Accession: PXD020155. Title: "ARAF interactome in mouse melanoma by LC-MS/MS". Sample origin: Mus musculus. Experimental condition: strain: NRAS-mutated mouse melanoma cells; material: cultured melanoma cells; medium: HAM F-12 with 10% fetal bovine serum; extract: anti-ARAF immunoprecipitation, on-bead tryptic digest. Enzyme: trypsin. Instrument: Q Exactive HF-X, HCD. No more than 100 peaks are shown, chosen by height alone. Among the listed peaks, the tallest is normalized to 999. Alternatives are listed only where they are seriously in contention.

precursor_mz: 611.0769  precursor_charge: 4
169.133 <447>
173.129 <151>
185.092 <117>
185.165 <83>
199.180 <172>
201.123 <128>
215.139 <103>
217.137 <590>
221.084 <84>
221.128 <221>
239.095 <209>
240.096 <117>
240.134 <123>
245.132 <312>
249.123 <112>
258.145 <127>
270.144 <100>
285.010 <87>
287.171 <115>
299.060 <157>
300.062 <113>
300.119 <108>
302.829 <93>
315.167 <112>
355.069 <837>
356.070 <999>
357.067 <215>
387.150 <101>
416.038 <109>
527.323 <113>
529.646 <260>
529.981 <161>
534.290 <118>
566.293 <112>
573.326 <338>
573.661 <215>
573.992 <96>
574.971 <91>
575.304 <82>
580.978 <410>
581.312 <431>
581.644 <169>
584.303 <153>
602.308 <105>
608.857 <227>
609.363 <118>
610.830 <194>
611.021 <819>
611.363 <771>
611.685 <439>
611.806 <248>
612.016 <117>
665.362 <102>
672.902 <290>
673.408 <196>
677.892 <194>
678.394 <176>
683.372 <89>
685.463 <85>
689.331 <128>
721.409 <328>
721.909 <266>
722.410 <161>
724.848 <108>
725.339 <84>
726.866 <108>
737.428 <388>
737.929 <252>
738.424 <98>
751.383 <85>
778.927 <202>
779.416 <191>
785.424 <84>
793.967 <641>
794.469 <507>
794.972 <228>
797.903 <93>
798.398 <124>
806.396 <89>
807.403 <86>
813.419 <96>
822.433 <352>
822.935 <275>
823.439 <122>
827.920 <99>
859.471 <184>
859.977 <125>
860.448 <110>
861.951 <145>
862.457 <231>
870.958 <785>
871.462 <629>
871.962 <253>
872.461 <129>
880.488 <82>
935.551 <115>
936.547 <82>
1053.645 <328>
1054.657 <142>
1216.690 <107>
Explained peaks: 677.892 [y12++]; 721.409 [y13++]; 778.927 [y14++]; 822.433 [y15++]; 870.958 [y16++]; 580.978 [y16+++]; 315.167 [b4]; 602.308 [b7]; 813.419 [y15-H2O++]; 861.951 [y16-H2O++]; 862.457 [y16-NH3++]; 584.303 [b7-H2O]; 683.372 [b8-H2O]; 287.171 [a4]; 240.134 [internal TGV-H2O]; 258.145 [internal TGV]; 300.119 [internal PSD]; 387.150 [internal PSDS]; 581.312 [y16+++ isotope]; 581.644 [y16+++ 2nd isotope]; 678.394 [y12++ isotope]; 721.909 [y13++ isotope]; 722.410 [y13++ 2nd isotope]; 822.935 [y15++ isotope]; 823.439 [y15++ 2nd isotope]; 871.462 [y16++ isotope]; 871.962 [y16++ 2nd isotope]; 872.461 [y16++ 3rd isotope]
Peptide: GTGVVTSVPSDSPDDLAALRDLKK
Confidence: fairly confident, 90%
PTMs: none
Molecular formula: C104H177N29O38
Theoretical neutral mass: 2440.2809 Da
Explained intensity: 29%
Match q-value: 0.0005